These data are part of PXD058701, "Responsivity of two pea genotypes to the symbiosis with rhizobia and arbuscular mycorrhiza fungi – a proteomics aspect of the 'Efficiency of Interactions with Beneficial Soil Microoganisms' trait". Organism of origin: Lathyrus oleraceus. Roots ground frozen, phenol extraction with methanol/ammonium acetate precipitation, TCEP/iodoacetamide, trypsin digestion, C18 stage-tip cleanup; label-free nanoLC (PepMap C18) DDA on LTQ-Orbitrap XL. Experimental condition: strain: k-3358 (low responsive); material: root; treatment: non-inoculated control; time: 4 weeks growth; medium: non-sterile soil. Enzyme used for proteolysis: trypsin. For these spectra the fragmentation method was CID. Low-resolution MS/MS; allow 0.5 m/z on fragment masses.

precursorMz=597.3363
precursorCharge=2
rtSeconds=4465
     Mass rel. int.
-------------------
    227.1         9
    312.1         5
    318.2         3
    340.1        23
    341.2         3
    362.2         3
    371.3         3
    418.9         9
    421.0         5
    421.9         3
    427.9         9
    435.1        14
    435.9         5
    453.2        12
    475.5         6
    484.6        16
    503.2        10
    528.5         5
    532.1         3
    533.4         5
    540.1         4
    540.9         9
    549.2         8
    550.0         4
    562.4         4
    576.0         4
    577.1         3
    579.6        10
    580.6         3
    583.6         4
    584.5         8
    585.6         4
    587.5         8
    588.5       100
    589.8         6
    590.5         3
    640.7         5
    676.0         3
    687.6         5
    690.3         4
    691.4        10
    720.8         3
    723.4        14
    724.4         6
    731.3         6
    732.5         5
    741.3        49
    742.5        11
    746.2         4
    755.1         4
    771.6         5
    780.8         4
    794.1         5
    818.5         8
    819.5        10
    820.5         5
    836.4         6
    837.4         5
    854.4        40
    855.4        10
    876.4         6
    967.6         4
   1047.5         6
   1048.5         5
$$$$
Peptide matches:
  [+42.0106]-ALILHTGQGNK 99%
Modified residues: acetylation on the N-terminus; Chemical formula: C52H88N16O16; Explained intensity: 64%; Protein: Elongation factor 1-gamma (KIW84_040009, A0A9D4X517); Protein's organism: Pisum sativum; Neutral mass: 1192.658 Da; Order not shown by the fragments: H5-T6, G7-Q8, G9-N10
Labelled peaks: 227.1: b2, 312.1: a3, 318.2: y3, 340.1: b3, 418.9: y8-H2O 2+, 427.9: y8 2+, 453.2: b4, 484.6: y9 2+, 503.2: y5, 540.9: y10 2+, 562.4: a5, 588.5: parent-H2O 2+, 691.4: b6, 723.4: y7-H2O, 724.4: y7-H2O M+1, 741.3: y7, 742.5: y7 M+1, 836.4: y8-H2O, 854.4: y8, 855.4: y8 M+1, 876.4: b8, 967.6: y9, 1047.5: b10